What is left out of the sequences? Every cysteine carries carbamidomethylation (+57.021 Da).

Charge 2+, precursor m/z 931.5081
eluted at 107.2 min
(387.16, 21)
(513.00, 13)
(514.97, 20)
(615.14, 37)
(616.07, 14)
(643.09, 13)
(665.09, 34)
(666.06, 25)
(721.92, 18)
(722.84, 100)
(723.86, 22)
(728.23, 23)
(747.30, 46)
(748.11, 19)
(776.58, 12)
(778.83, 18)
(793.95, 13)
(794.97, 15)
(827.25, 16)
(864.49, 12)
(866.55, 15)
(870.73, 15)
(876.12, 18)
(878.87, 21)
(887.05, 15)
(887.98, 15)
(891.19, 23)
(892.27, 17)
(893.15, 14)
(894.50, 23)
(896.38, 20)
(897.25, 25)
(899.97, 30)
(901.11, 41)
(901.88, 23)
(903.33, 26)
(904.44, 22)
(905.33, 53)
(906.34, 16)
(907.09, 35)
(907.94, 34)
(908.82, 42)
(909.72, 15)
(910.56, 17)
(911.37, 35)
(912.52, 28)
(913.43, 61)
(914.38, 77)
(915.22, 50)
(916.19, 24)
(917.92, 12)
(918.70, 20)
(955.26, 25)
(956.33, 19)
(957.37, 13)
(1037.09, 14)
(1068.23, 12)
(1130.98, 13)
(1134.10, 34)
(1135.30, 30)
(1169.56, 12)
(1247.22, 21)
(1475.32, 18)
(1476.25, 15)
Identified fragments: {"387.16": "y3", "615.14": "y5", "616.07": "y5 isotope", "722.84": "b7", "723.86": "b7 isotope", "728.23": "y6", "747.30": "y13(2+)", "793.95": "b8", "827.25": "y7", "907.09": "b9", "955.26": "y8", "956.33": "y8 isotope", "1068.23": "y9", "1134.10": "b11", "1247.22": "b12", "1475.32": "b14", "1476.25": "b14 isotope"}
Candidate sequences:
* [Gln->pyro-Glu]-QADAPQEALQVLDIVLR (98%)
Mods: cyclisation to pyroglutamate on the N-terminus
Formula: C82H136N22O27
Calculated monoisotopic mass: 1860.9945 Da
Precursor mass error: +3.8 ppm
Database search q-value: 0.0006

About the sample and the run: For digestion, trypsin was used. These are CID spectra. Expect fragment mass errors of up to 0.5 m/z.